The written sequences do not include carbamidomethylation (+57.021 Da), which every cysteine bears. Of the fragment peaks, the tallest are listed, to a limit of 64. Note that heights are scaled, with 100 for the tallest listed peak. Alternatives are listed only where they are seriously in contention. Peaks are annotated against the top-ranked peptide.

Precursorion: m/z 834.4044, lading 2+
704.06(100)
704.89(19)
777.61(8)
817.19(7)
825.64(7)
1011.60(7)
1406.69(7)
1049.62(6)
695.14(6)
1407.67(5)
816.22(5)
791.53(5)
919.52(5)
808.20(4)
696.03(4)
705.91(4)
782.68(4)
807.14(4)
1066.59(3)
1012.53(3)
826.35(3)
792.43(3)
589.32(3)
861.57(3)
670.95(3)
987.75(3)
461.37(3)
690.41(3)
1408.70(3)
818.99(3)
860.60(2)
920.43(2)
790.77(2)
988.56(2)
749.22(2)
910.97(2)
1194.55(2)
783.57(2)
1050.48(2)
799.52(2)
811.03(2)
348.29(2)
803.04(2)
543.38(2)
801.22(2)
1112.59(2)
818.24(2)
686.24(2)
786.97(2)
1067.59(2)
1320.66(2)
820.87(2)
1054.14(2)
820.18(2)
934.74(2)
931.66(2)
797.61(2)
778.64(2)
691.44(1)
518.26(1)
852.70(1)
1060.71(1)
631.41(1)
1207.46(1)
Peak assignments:
461.37: y4
589.32: y5 +Q
690.41: y6 +T
791.53: y7 +T
919.52: y8 +Q
1066.59: y9 +F
704.06: y12(2+) +PDQ
777.61: y13(2+) +F
749.22: b6
1320.66: b11
1049.62: y9-17
691.44: y6 iso1
920.43: y8 iso1
1050.48: y9-17 iso1
1067.59: y9 iso1
Peptide: NFPDQFQTTQINSK (very strong, 99%)
Modifications: none | Calculated monoisotopic mass: 1666.7951 Da | Precursor error: -0.5 ppm | Share of listed intensity explained: 49% | Residues whose order the peaks leave open: P3-Q5, N12-K14

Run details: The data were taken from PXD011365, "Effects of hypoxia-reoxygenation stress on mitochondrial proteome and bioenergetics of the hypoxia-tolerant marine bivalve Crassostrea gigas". The origin of the sample is Magallana gigas. Conditions of this sample: material: gill mitochondria; extract: phosphoprotein-enriched mitochondrial proteins. Digestion enzyme: trypsin. Fragment masses are of low resolution, good to about 0.5 m/z.